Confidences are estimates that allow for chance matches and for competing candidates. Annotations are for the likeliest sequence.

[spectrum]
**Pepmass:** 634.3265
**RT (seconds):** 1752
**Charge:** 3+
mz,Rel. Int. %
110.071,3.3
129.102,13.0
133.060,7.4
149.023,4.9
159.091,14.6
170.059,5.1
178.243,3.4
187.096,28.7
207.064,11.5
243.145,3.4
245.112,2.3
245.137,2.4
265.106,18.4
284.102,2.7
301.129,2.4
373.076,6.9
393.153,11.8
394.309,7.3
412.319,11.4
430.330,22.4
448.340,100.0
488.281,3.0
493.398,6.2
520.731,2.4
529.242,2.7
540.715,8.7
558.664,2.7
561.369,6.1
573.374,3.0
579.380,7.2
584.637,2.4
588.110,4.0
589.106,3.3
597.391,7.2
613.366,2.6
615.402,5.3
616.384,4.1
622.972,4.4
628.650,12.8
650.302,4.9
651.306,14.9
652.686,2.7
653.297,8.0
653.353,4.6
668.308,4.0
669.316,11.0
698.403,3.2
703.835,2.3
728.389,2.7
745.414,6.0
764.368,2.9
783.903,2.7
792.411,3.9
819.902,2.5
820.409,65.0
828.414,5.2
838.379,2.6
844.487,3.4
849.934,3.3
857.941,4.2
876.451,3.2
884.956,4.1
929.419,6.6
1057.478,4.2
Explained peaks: 133.060 y1, 488.281 y4, 745.414 y6, 844.487 y7, 857.941 y14^2, 301.129 b2, 929.419 b7, 1057.478 b8, 529.242 b8^2, 764.368 b12^2, 828.414 b13^2, 884.956 b14^2, 728.389 y6-NH3, 792.411 y13-NH3^2, 284.102 b2-NH3, 520.731 b8-NH3^2, 819.902 b13-NH3^2, 876.451 b14-NH3^2, 628.650 prec-NH3^3, 159.091 immonium W
Peptide matches: {"WNQRQSEQVEKNKIN": "99%"}
Modified residues: none
Molecular formula: C80H129N27O27
Calculated monoisotopic mass: 1899.9551 Da
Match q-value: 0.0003
Organism: Homo sapiens
Order not shown by the fragments: Q3-E7, E10-K11

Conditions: Source organism: Homo sapiens. HLA ligandomics of clear cell renal cell carcinoma tumors, paired non-tumor kidney tissue and benign tissues was used to find tumor-exclusive HLA-presented peptides. These were intersected with ccRCC-enriched pathway genes from transcriptomics to propose immunotherapy targets. Experimental condition: material: tumor tissue; clinical group: clear cell renal cell carcinoma; extract: HLA class II peptides (Tü39 and L243 immunoprecipitation). Data were acquired on peptides that had not been treated with a protease. The measurements used LTQ Orbitrap as the mass spectrometer and HCD for fragmentation.